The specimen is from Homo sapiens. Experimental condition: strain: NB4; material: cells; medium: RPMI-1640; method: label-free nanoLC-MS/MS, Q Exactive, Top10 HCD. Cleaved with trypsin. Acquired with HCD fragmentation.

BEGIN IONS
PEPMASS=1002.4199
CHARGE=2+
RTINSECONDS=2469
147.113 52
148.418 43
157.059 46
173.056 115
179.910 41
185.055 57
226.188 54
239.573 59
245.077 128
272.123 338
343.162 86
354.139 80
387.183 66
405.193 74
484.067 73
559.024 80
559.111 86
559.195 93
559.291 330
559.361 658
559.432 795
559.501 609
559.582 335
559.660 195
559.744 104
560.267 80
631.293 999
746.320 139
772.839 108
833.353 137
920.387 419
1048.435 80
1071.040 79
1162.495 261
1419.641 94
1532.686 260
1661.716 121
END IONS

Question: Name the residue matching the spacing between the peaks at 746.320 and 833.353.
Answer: The gap amounts to 87.033; the matching residue is serine (S) at residue mass 87.032.

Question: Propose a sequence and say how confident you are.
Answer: (+43.01)-EVAENQQNQSSDPEEEK
Confidence: 0.90
Next best: none

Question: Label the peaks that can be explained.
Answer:
* 147.113 = y1
* 405.193 = y3
* 631.293 = y5
* 746.320 = y6
* 833.353 = y7
* 920.387 = y8
* 1048.435 = y9
* 1162.495 = y10
* 1661.716 = y14
* 173.056 = b1
* 272.123 = b2
* 343.162 = b3
* 387.183 = y3-H2O

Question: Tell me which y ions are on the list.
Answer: y1, y3, y5, y6, y7, y8, y9, y10 and y14.

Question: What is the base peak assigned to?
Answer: Ion y5 is the peak at m/z 631.293: the last 5 residues (PEEEK), charge 1+.

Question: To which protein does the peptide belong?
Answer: Band 4.1-like protein 2 (EPB41L2, O43491), residues 29 to 45.